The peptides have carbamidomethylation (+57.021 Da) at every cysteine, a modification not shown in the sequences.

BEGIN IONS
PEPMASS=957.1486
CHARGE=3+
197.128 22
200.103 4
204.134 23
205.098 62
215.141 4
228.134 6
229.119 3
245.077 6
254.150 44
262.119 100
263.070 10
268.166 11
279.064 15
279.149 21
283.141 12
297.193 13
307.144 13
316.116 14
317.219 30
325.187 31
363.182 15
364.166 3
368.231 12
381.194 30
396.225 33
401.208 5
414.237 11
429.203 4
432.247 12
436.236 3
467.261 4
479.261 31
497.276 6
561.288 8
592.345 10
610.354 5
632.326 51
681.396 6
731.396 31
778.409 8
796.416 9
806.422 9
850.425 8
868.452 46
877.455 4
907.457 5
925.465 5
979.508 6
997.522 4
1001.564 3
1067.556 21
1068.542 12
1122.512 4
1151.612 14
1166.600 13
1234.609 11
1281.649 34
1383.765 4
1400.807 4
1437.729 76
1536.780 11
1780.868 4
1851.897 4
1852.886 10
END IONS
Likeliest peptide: GFGFPVGAATLADEVGVDVAQHVAEDLGK
Assignment confidence: confident
Also possible: none in contention
Precursor error: -1.9 ppm
Cleavages seen: 16 of 28
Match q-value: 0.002
Protein match: Trifunctional enzyme subunit alpha, mitochondrial (Hadha, Q8BMS1)
Residues: 577-605
Protein's organism: Mus musculus
Order taken from the database: G1-F2, F4-L11, D13-E14, G16-V17, A20-Q21, G28-K29
Fragment annotation:
mz,ion
197.128,internal-PV
200.103,internal-AQ
204.134,y2
205.098,b2
215.141,internal-TL
228.134,internal-VGA
229.119,internal-EV
245.077,internal-DE
254.150,internal-PVG
262.119,b3
316.116,internal-ADE
317.219,y3
325.187,internal-PVGA
396.225,internal-PVGAA
414.237,y4-H2O
432.247,y4
497.276,internal-PVGAAT
561.288,y5
632.326,y6
731.396,y7
868.452,y8
1067.556,y10
1166.600,y11
1281.649,y12
1437.729,y14
1536.780,y15
1780.868,y17
1851.897,y18

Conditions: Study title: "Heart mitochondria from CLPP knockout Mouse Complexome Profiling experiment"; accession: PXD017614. Sample: Mus musculus. Sample conditions: material: heart mitochondria; extract: digitonin, BN-PAGE gel slices. Enzyme used for proteolysis: trypsin. Instrument | Q Exactive. Note that fragments of known charge are reported as if singly charged.